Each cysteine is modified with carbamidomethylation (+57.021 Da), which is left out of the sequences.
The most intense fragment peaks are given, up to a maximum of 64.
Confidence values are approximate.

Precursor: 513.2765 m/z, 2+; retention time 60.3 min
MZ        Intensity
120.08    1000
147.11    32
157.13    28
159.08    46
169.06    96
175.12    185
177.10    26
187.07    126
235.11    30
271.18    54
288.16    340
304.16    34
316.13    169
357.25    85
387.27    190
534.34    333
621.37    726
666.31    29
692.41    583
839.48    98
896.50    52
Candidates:
  EGFASFVLR, 99%
Modified residues: none
Theoretical neutral mass: 1024.5342 Da
Mass error: +4.2 ppm
Share of listed intensity explained: 87%
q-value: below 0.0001
Taxon: Brucella abortus
Observed mass: 1024.538 Da
Order not shown by the fragments: V7-L8
Identified fragments:
immonium F 120.08
y5 621.37
y6 692.41
y4 534.34
y3 387.27
y1 175.12
b3-H2O 316.13
b2 187.07
y7 839.48
b2-H2O 169.06
y2-NH3 271.18
y8 896.50
a2 159.08
internal SF 235.11

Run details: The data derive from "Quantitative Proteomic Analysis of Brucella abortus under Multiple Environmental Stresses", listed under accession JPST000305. Species: Brucella abortus. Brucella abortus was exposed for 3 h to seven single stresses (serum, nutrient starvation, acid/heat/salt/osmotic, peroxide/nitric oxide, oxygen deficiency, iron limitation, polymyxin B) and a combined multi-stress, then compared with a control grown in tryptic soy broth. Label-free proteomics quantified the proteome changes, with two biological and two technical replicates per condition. Conditions of this sample: strain: 104-M; material: cells. Protease used: trypsin. Recorded on Q Exactive.